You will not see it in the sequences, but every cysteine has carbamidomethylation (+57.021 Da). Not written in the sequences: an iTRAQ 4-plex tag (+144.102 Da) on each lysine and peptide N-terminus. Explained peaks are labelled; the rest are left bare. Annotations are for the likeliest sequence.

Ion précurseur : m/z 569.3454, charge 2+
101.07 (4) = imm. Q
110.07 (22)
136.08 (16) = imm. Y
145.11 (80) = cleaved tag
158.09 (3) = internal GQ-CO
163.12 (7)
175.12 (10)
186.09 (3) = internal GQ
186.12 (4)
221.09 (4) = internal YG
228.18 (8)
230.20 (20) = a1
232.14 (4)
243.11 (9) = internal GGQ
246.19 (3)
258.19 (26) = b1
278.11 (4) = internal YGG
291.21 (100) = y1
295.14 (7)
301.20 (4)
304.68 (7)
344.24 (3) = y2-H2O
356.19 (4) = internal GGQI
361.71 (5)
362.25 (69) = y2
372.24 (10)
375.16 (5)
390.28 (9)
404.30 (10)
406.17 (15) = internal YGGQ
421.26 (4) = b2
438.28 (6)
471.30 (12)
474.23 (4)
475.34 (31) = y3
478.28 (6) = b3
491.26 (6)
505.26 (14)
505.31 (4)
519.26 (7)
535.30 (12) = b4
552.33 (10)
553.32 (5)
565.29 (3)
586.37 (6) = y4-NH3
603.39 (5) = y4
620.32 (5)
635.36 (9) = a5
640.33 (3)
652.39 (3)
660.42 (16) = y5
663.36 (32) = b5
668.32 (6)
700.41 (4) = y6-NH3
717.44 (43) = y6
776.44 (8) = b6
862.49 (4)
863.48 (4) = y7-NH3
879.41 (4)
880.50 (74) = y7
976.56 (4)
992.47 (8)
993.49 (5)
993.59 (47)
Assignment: IYGGQIAK
Assignment confidence: confident, 99%
PTMs: only the fixed ones; Theoretical neutral mass: 1136.6797 Da; Precursor mass error: -3.1 ppm; Matched intensity: 69%; Backbone bonds with an ion: 7 of 7; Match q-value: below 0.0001; Observed mass: 1136.676 Da; Order not fixed by the main ion series: none

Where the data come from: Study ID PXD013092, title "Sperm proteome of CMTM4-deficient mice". Species sampled: Mus musculus. Sample details: material: sperm; itraq mix: Cmtm4 knockout and wild type. Digestion was done with trypsin. Data were collected on Q Exactive.